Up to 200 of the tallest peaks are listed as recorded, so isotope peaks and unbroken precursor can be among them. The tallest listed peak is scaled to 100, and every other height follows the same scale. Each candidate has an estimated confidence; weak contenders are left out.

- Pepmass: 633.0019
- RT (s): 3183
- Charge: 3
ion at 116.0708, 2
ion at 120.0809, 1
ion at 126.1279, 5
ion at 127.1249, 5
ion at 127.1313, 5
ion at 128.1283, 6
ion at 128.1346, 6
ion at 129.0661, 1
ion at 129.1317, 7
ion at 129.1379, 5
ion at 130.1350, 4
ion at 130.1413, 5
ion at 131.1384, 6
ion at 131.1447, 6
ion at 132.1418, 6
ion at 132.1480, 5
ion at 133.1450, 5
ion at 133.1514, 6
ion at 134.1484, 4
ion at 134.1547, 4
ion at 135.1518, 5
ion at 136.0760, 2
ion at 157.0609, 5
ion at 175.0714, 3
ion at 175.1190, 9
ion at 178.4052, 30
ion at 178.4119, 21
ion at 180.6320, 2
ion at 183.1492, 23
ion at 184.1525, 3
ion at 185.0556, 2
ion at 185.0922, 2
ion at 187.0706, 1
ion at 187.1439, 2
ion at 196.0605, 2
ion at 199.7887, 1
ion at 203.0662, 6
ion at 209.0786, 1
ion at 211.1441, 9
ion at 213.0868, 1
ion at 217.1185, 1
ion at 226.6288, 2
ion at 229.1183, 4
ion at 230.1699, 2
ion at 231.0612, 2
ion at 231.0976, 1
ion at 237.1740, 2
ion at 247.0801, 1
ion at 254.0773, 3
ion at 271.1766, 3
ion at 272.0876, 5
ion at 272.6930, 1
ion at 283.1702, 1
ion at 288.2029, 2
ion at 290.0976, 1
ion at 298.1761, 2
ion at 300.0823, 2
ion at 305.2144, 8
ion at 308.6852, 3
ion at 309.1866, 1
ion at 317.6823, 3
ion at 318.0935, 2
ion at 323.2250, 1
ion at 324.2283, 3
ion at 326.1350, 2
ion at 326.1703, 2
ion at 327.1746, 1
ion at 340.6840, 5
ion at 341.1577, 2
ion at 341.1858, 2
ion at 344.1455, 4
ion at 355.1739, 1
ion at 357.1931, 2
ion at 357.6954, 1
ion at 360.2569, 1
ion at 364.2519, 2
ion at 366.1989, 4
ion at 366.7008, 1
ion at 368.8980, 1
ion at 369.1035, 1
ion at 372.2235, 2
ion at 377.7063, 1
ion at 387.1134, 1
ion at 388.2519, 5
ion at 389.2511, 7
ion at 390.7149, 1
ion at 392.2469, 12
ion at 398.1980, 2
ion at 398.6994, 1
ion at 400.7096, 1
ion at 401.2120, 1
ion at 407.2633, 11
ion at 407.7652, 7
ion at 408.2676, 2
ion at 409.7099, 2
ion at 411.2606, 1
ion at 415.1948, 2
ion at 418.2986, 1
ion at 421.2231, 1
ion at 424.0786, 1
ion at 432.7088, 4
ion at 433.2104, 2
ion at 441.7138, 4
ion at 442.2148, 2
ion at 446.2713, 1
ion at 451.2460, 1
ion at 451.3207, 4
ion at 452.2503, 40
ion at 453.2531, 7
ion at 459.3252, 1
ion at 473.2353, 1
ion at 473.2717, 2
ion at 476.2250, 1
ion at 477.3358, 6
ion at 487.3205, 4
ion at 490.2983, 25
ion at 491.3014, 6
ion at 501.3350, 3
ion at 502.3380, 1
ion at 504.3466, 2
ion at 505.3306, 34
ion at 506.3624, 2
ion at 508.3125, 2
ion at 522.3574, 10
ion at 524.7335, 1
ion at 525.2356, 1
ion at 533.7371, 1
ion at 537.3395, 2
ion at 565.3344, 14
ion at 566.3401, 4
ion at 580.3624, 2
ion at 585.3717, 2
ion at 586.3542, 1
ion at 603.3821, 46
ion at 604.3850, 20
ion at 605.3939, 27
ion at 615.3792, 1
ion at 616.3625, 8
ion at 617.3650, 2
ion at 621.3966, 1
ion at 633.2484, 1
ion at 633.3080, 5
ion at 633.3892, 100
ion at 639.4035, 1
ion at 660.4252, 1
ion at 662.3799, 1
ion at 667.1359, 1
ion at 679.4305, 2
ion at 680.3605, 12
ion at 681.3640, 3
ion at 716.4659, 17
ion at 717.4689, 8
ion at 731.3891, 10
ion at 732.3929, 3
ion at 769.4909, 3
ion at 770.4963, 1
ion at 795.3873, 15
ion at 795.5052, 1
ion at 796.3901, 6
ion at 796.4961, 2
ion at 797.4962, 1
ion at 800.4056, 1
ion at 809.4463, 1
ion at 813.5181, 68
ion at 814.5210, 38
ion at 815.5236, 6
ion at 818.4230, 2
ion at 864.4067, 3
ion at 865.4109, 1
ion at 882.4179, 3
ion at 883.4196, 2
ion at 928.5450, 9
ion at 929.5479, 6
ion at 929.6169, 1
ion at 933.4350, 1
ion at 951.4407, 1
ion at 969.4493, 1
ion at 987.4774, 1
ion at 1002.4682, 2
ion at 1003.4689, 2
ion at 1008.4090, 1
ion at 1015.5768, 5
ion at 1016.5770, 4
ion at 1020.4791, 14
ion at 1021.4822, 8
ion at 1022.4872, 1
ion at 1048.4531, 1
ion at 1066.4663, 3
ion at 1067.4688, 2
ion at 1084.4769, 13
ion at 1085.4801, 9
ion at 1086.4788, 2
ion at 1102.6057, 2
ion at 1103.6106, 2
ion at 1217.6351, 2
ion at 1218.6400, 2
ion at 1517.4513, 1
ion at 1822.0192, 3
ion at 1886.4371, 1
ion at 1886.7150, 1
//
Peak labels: 813.5181 y7 | 603.3821 y5 | 452.2503 b1 | 814.5210 y7 iso1 | 490.2983 y4 | 183.1492 internal-PI-CO | 604.3850 y5 iso1 | 716.4659 y6 | 795.3873 b4 | 565.3344 b2 | 1020.4791 b7-CH4SO | 1084.4769 b7 | 680.3605 b3 | 407.2633 y7^2 | 731.3891 b4-CH4SO | 211.1441 internal-PI | 1085.4801 b7 iso1 | 175.1190 y1 | 928.5450 y8 | 717.4689 y6 iso1 | 616.3625 b3-CH4SO | 1021.4822 b7-CH4SO iso1 | 305.2144 intact tag | 389.2511 y3 | 453.2531 b1 iso1 | 129.1317 reporter ion | 407.7652 y7^2 iso1 | 128.1346 reporter ion | 796.3901 b4 iso1 | 132.1418 reporter ion | 815.5236 y7 iso2 | 131.1447 reporter ion | 133.1514 reporter ion | 203.0662 internal-DS | 131.1384 reporter ion | 929.5479 y8 iso1 | 491.3014 y4 iso1 | 128.1283 reporter ion | 127.1249 reporter ion | 127.1313 reporter ion | 130.1413 reporter ion | 126.1279 reporter ion | 135.1518 reporter ion | 129.1379 reporter ion | 157.0609 internal-SS-H2O | 133.1450 reporter ion | 132.1480 reporter ion | 1015.5768 y9 | 272.0876 internal-DSS-H2O | 134.1484 reporter ion | 566.3401 b2 iso1 | 130.1350 reporter ion | 229.1183 internal-LD | 134.1547 reporter ion | 1016.5770 y9 iso1 | 344.1455 internal-LDD | 175.0714 internal-SS | 681.3640 b3 iso1 | 1066.4663 b7-H2O | 882.4179 b5 | 864.4067 b5-H2O | 271.1766 y2-NH3 | 501.3350 b2-CH4SO | 732.3929 b4-CH4SO iso1 | 184.1525 internal-PI-CO iso1 | 324.2283 internal-PIL | 617.3650 b3-CH4SO iso1 | 1102.6057 y10 | 288.2029 y2 | 585.3717 y5-H2O | 185.0922 internal-DP-CO | 231.0612 internal-DD | 818.4230 b5-CH4SO | 473.2717 y4-NH3 | 883.4196 b5 iso1 | 796.4961 y7-NH3 | 185.0556 internal-DS-H2O | 300.0823 internal-DDS-H2O | 318.0935 internal-DDS | 1086.4788 b7 iso2 | 1067.4688 b7-H2O iso1 | 1103.6106 y10 iso1 | 408.2676 y7^2 iso2 | 1217.6351 y11 | 372.2235 y3-NH3 | 537.3395 a2 | 326.1703 internal-DPI | 1218.6400 y11 iso1 | 865.4109 b5-H2O iso1 | 951.4407 b6-H2O | 290.0976 internal-DSS | 795.5052 y7-H2O | 639.4035 internal-PILTTI | 969.4493 b6 | 586.3542 y5-NH3 | 1022.4872 b7-CH4SO iso2 | 797.4962 y7-NH3 iso1 | 213.0868 internal-DP | 502.3380 b2-CH4SO iso1
Top candidate: (tmtpro)-M(ox)LDDSSDPILTTIR
Conf.: confident
Chemical formula: C74[13C]7H138N18[15N]2O29S
Matched intensity: 63%
Cleavages seen: 13 of 13
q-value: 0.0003
Source protein: Glycogen [starch] synthase, muscle (GYS1, P13807)
Species: Homo sapiens
Precursor neutral mass: 1895.984 Da
Peptide ends: one end was not made by the enzyme

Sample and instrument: The biological source of the sample is Homo sapiens. Experimental condition: strain: HCT116; material: cell lysate; extract: soluble fraction after 48-58 °C heat gradient; multiplexed treatments: water control, O-acetyl-ADP-ribose, ADP-ribose, nicotinamide, NAD, AMP (1 mM each). enzyme=trypsin. Instrument = Orbitrap Fusion Lumos; fragmentation = HCD.